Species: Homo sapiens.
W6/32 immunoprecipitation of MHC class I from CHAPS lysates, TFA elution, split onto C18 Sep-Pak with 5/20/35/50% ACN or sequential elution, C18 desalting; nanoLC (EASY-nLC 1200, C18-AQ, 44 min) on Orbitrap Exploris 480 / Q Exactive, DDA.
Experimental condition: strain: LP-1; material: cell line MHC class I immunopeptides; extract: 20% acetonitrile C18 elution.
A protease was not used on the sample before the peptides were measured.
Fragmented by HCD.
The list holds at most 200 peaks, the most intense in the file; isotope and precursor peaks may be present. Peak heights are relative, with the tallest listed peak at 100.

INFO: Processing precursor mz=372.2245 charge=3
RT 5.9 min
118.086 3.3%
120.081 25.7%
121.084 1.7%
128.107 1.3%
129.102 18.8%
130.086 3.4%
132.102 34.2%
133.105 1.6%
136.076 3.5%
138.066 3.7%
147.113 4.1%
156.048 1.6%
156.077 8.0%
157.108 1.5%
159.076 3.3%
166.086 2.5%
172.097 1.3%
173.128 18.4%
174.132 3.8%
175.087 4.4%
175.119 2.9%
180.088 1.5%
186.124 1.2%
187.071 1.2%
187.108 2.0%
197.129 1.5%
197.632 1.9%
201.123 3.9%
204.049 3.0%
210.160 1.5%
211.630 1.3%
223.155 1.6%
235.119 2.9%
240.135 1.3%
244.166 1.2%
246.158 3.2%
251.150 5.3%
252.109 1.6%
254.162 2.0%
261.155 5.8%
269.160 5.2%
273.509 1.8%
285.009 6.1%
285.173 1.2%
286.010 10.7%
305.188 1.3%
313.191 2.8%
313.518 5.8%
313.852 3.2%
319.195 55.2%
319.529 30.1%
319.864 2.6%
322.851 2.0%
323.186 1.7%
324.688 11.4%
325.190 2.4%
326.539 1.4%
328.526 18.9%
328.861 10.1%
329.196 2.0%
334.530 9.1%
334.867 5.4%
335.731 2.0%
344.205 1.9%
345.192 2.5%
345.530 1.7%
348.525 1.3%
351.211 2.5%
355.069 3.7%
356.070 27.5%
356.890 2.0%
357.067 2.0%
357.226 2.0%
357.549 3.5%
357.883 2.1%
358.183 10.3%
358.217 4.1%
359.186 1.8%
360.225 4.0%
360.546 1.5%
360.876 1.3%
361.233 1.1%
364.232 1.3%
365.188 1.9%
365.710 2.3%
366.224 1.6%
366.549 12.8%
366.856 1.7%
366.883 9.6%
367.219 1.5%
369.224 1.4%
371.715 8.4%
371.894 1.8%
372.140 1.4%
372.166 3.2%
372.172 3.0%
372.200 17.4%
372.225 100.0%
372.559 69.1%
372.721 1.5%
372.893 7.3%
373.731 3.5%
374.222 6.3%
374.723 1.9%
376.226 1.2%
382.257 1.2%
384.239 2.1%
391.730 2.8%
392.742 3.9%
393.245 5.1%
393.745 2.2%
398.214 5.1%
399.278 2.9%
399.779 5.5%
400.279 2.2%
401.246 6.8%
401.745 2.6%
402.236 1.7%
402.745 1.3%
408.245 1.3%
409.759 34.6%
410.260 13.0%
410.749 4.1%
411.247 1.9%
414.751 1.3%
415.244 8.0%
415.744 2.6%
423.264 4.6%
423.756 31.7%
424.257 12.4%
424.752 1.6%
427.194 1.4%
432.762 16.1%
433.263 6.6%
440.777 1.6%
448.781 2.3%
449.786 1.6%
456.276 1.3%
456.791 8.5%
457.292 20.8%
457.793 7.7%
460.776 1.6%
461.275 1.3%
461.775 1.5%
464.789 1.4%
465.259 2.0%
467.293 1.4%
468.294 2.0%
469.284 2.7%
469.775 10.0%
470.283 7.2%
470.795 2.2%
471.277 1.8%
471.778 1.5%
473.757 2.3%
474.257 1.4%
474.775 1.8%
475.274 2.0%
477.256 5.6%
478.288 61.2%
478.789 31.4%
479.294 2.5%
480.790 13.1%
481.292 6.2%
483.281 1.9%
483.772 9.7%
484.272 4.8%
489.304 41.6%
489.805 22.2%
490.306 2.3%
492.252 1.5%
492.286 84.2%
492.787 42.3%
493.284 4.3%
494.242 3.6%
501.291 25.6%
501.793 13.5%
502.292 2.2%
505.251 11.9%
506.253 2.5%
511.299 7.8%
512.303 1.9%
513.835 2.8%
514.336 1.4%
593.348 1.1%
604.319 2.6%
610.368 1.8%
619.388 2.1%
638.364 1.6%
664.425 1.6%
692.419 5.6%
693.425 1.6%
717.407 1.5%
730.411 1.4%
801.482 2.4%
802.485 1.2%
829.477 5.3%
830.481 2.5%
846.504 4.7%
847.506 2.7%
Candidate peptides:
#1 HPRTRVVHL	firm
Mods: none; Chemical formula: C49H83N19O11; Precursor mass error: -0.2 ppm; Backbone bonds with an ion: 6 of 8; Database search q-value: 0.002; Residues the ladder does not order: R3-R5
Labelled peaks: 132.102 -> y1 | 133.105 -> y1 M+1 | 187.108 -> b3-H2O(2+) | 235.119 -> b2 | 251.150 -> y2-H2O | 269.160 -> y2 | 324.688 -> b5(2+) | 325.190 -> b5(2+) M+1 | 326.539 -> y8(3+) | 357.226 -> internal TRV | 365.710 -> b6-NH3(2+) | 366.224 -> precursor-H2O(3+) | 366.549 -> precursor-NH3(3+) | 366.883 -> precursor-NH3(3+) M+1 | 367.219 -> precursor-NH3(3+) M+2 | 372.225 -> precursor(3+) | 372.559 -> precursor(3+) M+1 | 372.893 -> precursor(3+) M+2 | 374.222 -> b6(2+) | 374.723 -> b6(2+) M+1 | 414.751 -> b7-H2O(2+) | 415.244 -> b7-NH3(2+) | 415.744 -> b7-NH3(2+) M+1 | 423.756 -> b7(2+) | 424.257 -> b7(2+) M+1 | 440.777 -> y7(2+) | 467.293 -> y4 | 480.790 -> y8-NH3(2+) | 481.292 -> y8-NH3(2+) M+1 | 483.281 -> b8-H2O(2+) | 483.772 -> b8-NH3(2+) | 484.272 -> b8-NH3(2+) M+1 | 489.304 -> y8(2+) | 489.805 -> y8(2+) M+1 | 490.306 -> y8(2+) M+2 | 492.286 -> b8(2+) | 492.787 -> b8(2+) M+1 | 493.284 -> b8(2+) M+2 | 730.411 -> b6-NH3 | 829.477 -> b7-NH3 | 830.481 -> b7-NH3 M+1 | 846.504 -> b7 | 847.506 -> b7 M+1